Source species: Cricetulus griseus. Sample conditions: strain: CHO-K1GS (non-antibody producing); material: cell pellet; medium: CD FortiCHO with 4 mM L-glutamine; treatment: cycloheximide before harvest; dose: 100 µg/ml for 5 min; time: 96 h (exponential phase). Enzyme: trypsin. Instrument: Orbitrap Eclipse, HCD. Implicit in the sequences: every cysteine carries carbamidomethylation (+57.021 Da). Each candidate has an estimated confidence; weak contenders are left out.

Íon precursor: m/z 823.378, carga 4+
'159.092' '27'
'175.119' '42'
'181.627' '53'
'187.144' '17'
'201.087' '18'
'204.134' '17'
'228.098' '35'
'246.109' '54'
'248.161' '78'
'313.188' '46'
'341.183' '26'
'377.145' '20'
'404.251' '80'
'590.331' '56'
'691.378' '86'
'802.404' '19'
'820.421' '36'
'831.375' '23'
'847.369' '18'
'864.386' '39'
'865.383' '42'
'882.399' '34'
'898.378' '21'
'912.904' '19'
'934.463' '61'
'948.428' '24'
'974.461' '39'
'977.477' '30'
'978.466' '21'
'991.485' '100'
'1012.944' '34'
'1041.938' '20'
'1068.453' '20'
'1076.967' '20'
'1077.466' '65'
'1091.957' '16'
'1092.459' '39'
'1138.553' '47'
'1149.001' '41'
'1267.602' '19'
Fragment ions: 159.092 is imm. W | 201.087 is int(AE) | 228.098 is b3-H2O | 246.109 is b3 | 248.161 is y2 | 341.183 is b4-H2O | 377.145 is int(FDN) | 404.251 is y4 | 590.331 is y5 | 691.378 is y6 | 802.404 is y7-H2O | 820.421 is y7 | 864.386 is b8-H2O | 865.383 is b8-H2O isotope | 882.399 is b8 | 934.463 is y8 | 974.461 is y9-NH3 | 977.477 is b9-H2O | 978.466 is b9-NH3 | 991.485 is y9 | 1091.957 is y19^2 | 1092.459 is y19^2 isotope | 1138.553 is y10 | 1267.602 is y11
What it could be:
- SGTIFDNFLITNDEAYAEEFGNETWGVTK with a sodium ion in place of a proton (+21.982 Da); the site is not settled: weak